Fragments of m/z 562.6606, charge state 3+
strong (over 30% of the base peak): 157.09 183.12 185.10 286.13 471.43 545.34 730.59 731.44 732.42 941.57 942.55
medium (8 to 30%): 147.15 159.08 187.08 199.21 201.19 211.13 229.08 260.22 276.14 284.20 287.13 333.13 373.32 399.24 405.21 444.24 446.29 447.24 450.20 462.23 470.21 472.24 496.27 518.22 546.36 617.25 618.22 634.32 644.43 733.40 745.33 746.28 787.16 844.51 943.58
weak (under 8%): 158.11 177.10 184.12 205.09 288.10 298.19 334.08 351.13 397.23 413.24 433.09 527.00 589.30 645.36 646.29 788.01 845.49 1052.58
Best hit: AIVEGFQPISVVWLK
Confidence: 0.99
Modifications: none
Elemental formula: C82H128N18O20
Calculated monoisotopic mass: 1684.9552 Da
Error: +2.8 ppm
Explained intensity: 63%
Cleavages seen: 13 of 14
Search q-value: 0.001
Protein match: Titin (TTN, Q8WZ42)
Residues: 7499-7513
Measured neutral mass: 1684.960 Da
Interpreted peaks: {"y(1) +K": 147.15, "y(2) +L": 260.22, "y(3) +W": 446.29, "y(4) +V": 545.34, "y(5) +V": 644.43, "y(6) +S": 731.44, "y(7) +I": 844.51, "y(8) +P": 941.57, "y(8)++": 471.43, "b(2) +AI": 185.10, "b(3) +V": 284.20, "b(4) +E": 413.24, "b(5) +G": 470.21, "b(6) +F": 617.25, "b(7) +Q": 745.33, "b(7)++": 373.32, "y(8)-H2O++": 462.23, "y(9)-NH3": 1052.58, "a(2)": 157.09, "a(6)": 589.30, "immonium W": 159.08, "y(3) 13C": 447.24, "y(4) 13C": 546.36, "b(6) 13C": 618.22, "y(5) 13C": 645.36, "y(6) 13C": 732.42, "b(7) 13C": 746.28, "y(7) 13C": 845.49, "y(8) 13C": 942.55}

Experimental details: Biological source: Homo sapiens. Digestion of the proteins employed trypsin. Run on Orbitrap Fusion Lumos, fragmented with HCD. The fragment scans are low resolution (about ±0.5 m/z).